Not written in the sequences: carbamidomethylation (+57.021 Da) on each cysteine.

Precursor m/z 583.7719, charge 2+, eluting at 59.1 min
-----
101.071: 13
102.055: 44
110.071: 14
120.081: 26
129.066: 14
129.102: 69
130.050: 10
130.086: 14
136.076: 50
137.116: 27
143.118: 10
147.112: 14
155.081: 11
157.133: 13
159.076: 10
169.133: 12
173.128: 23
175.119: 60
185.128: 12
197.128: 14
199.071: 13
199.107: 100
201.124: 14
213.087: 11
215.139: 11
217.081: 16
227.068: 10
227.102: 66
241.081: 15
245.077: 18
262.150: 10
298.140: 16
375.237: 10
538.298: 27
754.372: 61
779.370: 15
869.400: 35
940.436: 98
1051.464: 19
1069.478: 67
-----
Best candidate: PEADSEYLSR 99%
Precursor error: +3.5 ppm | Cleavages seen: 8 of 9 | Protein match: Supervillin (SVIL, O95425) | Location: 126-135 | Organism: Homo sapiens | Neutral mass: 1165.529 Da | Stretches of unproven order: S5-E6
Ions assigned:
102.055,immonium E
136.076,immonium Y
173.128,int(LS-CO)
175.119,y1
199.071,int(SE-H2O)
199.107,a2
201.124,int(LS)
217.081,int(SE)
227.102,b2
262.150,y2
298.140,b3
375.237,y3
538.298,y4
754.372,y6
869.400,y7
940.436,y8
1051.464,y9-H2O
1069.478,y9

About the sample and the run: The sample is from Homo sapiens. The sample: material: breast tumour tissue (FFPE) spiked with super-SILAC mix. The peptide ions were fragmented by HCD.